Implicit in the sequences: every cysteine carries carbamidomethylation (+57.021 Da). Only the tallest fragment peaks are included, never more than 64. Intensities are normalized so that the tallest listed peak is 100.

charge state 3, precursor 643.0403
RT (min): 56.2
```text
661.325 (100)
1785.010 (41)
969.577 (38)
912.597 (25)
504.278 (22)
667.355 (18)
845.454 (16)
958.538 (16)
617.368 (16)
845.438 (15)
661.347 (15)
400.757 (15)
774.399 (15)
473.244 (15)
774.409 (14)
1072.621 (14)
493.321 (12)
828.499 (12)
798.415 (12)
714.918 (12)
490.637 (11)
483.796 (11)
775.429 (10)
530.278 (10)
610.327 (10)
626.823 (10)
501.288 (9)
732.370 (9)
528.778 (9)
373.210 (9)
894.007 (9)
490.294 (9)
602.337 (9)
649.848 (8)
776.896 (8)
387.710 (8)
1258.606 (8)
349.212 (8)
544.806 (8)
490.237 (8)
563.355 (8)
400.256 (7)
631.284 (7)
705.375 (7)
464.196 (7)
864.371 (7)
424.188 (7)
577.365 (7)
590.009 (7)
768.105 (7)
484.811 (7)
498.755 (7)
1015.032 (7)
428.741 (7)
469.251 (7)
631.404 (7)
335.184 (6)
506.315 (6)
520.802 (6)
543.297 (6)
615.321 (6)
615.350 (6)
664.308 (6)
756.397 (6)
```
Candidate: AAPLFDKLIIAIGQNSQK (very likely)
Formula: C88H147N23O25 | Error: +2.7 ppm | Intensity explained: 31% | Bonds covered: 6 of 17 | Organism: Chryseobacterium nematophagum | Observed mass: 1926.099 Da
Matched peaks: 387.710 y7^2, 615.321 b6, 661.325 y6, 756.397 y7-18, 774.409 y7, 845.454 y8, 958.538 y9, 969.577 b9, 1785.010 y16

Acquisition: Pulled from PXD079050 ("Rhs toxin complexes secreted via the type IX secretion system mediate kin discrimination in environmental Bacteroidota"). The sample was sourced from Chryseobacterium nematophagum. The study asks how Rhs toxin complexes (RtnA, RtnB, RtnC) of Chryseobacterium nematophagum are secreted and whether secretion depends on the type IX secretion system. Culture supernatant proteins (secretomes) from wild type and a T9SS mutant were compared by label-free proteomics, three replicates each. The sample: material: culture supernatant (secreted proteins); time: overnight culture; extract: TCA precipitation. For digestion, trypsin was used. Mass spectrometer used: timsTOF HT.